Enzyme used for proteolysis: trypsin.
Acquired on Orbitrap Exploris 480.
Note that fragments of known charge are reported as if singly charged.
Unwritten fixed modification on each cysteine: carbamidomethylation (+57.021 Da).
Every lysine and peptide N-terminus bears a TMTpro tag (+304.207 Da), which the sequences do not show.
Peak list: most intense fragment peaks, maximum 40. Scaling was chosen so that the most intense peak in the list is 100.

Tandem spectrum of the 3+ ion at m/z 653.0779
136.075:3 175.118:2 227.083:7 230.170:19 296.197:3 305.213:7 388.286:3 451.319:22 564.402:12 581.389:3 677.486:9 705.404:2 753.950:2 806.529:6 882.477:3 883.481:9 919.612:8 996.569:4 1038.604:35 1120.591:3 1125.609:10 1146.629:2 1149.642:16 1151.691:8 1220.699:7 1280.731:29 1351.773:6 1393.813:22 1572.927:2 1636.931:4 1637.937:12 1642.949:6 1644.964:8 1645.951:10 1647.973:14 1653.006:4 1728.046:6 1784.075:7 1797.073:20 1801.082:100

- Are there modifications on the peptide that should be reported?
  The answer is no.

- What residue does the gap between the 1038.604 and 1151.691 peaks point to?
  It works out to 113.087, which fits leucine or isoleucine (L/I) (residue mass 113.084).

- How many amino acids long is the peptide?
  The peptide has 9 residues.

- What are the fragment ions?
  tag ion 305.213
y1+ 451.319
y2+ 564.402
y3+ 677.486
b8++ 753.950
y4+ 806.529
y5+ 919.612
b4+ 1038.604
b5+ 1151.691
y8+ 1220.699
b6+ 1280.731
b7+ 1393.813

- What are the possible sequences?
  KGEDIELLK
Probability correct: 0.99
Close rivals: none in contention

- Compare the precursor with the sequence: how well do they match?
  By calculation the m/z is 653.0765, which means an error of +2.1 ppm.

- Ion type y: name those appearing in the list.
  y1, y2, y3, y4, y5 and y8.

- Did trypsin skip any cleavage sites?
  1 left uncut: after K1.

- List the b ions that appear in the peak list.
  b4, b5, b6, b7 and b8.